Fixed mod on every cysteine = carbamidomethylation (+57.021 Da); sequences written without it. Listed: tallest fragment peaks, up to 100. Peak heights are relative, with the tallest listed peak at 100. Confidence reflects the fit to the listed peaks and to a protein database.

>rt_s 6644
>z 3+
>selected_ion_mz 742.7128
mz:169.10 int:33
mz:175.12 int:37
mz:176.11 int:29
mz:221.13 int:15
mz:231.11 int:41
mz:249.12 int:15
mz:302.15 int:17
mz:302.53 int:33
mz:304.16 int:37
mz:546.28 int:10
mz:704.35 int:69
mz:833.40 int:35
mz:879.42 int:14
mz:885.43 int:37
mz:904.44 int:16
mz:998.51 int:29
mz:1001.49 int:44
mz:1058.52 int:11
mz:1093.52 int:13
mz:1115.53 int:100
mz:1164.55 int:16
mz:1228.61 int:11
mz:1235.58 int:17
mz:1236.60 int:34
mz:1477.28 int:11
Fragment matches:
ion	m/z
y1	175.12
y2	304.16
y4	546.28
y6	704.35
y7	833.40
y8	904.44
y9	1001.49
y11	1115.53
y12	1228.61
b2	169.10
b8	885.43
b9	998.51
Peptide call: APWSVMVNILGGPAEGTIEER (almost certain)
Modifications: none; Chemical formula: C98H156N26O31S; Explained intensity: 63%; Backbone bonds with an ion: 11 of 20; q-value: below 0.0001; Neutral mass: 2225.117 Da; Stretches of unproven order: A1-P2, W3-N8, G16-T17, I18-E19

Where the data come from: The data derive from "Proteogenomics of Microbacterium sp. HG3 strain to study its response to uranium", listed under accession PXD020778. Sampled organism(s): Microbacterium sp. Sample details: strain: HG3. The sample was digested using trypsin. The spectra were recorded on Q Exactive HF.